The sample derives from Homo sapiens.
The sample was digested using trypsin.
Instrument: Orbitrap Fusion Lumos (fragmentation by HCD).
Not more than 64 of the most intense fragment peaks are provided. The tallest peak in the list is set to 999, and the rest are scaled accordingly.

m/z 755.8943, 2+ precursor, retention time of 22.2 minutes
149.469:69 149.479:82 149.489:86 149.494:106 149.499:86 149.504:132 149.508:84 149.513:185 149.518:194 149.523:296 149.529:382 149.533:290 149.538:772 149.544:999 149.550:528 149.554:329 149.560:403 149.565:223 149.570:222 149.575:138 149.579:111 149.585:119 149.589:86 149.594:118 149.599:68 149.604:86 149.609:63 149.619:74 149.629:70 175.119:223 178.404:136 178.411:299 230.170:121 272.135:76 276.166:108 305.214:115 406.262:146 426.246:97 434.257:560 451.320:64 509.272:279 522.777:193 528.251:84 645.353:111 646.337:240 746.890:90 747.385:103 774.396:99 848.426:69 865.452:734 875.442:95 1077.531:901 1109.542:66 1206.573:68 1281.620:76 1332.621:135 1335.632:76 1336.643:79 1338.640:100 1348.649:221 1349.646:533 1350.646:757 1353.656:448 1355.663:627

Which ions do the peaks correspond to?
175.119,y1 +R
865.452,y7
1077.531,y9 +PD
434.257,b1 +(tmtpro)-E
646.337,b3 +PD
774.396,b4 +Q
875.442,b5 +T
1109.542,b7 +FS
272.135,y2-NH3
848.426,y7-NH3
406.262,a1
746.890,prec-H2O^2
747.385,prec-NH3^2
305.214,whole tag

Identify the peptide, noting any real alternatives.
#1 (tmtpro)-EPDQTFSLNR 0.99

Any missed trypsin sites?
No site was missed.

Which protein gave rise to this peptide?
PITH domain-containing protein 1 (PITHD1, Q9GZP4), residues 122 to 131.